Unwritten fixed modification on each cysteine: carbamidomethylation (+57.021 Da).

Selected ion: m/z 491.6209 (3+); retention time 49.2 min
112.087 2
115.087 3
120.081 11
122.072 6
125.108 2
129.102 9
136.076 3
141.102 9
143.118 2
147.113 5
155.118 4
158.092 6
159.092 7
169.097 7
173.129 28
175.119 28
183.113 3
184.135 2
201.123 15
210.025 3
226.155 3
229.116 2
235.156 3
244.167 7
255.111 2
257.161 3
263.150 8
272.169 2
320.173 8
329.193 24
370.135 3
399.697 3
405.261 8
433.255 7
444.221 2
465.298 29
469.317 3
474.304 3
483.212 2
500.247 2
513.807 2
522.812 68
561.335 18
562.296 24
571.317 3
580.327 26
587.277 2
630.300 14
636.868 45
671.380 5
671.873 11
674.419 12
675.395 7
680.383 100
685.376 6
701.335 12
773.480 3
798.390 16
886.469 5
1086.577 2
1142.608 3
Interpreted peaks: y1 +R 175.119, y4 +SLV 474.304, y5 +S 561.335, y6 +L 674.419, y8 2+ +RV 465.298, y9 2+ +D 522.812, y10 2+ +D 580.327, y11 2+ +L 636.868, y12 2+ +S 680.383, b2 +LS 201.123, b10 1086.577, y1-NH3 158.092, y2-NH3 257.161, y5-H2O 2+ 272.169, y9-H2O 2+ 513.807, y10-NH3 1142.608, y10-H2O 2+ 571.317, y12-H2O 2+ 671.380, y12-NH3 2+ 671.873, b2-H2O 183.113, a2 173.129, int(LD) 229.116, int(LDDR) 500.247, imm. R-NH3 112.087
Rank 1: LSLDDRVLSSLVR (prob. 0.99)
Protein match: Ribonuclease P/MRP protein subunit POP5 (POP5, Q969H6)
Protein positions: 22-34
Organism: Homo sapiens
Precursor neutral mass: 1471.841 Da
Order taken from the database: R6-V7, L11-V12

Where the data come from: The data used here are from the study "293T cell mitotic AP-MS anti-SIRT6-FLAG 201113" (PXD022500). Sample species: Homo sapiens. The study asks how SIRT6 and the anaphase-promoting complex (APC/C) regulate each other during mitosis. HEK293T cells stably expressing FLAG-tagged SIRT6 or an empty vector were arrested in mitosis with paclitaxel, and anti-FLAG immunoprecipitates were analysed by affinity purification mass spectrometry to find SIRT6 interaction partners. Sample conditions: strain: HEK293T; material: cells; treatment: paclitaxel (mitotic arrest); time: mitosis; medium: DMEM with 10% fetal bovine serum; extract: anti-FLAG immunoprecipitation, in-gel digest. The protease used was trypsin. Fragmentation was carried out by HCD, with Q Exactive HF as the instrument.